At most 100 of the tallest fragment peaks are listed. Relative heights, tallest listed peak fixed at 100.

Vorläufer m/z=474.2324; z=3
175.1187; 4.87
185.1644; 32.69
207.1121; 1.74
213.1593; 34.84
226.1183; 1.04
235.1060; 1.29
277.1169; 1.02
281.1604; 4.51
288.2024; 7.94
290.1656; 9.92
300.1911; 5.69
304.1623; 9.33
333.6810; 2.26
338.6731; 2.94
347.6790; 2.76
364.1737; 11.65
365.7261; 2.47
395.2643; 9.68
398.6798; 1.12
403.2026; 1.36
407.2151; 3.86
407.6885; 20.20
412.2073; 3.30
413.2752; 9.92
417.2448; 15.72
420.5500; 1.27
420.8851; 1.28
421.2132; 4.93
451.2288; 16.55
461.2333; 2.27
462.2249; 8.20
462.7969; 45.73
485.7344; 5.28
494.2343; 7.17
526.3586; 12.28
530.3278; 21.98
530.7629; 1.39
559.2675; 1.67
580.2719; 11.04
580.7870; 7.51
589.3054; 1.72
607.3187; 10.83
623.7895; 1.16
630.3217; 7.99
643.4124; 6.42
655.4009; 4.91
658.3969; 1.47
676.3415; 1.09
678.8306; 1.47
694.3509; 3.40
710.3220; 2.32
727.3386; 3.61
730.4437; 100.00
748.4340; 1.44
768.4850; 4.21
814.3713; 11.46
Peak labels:
ion	m/z
y1	175.1187
y2	304.1623
y3	451.2288
y3^2+	226.1183
y4	580.2719
y5	727.3386
y5^2+	364.1737
y6	814.3713
y6^2+	407.6885
b4	494.2343
b5	607.3187
b6	694.3509
b6^2+	347.6790
b7^2+	421.2132
b8^2+	485.7344
b9^2+	559.2675
b10^2+	623.7895
y6-H2O^2+	398.6798
b5-H2O	589.3054
b6-H2O	676.3415
b6-H2O^2+	338.6731
b7-H2O^2+	412.2073
Possible sequences:
* EHNLISFEFER - high
Modified residues: none | Formula: C64H93N17O20 | Monoisotopic mass: 1419.6783 Da | Precursor error: -2.0 ppm | Backbone bonds with an ion: 7 of 10 | Residues the ladder does not order: E1-L4

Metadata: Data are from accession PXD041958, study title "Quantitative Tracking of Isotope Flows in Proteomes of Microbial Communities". The study develops a proteomic stable isotope probing method that identifies and quantifies 15N incorporation into thousands of proteins from microbial community samples. It was validated with acid mine drainage biofilm standards of known 15N enrichment and then used to follow 15N flow from established into regrowing biofilms over time. These runs are repeat injections of one dynamic SIP sample at the first time point. The sample: organism: acid mine drainage microbial community; material: biofilm; time: time point 0; setting: laboratory bioreactor, 40 °C, aerobic. The protein sample was treated with trypsin for digestion. Which instrument and fragmentation? LTQ Orbitrap Velos and CID.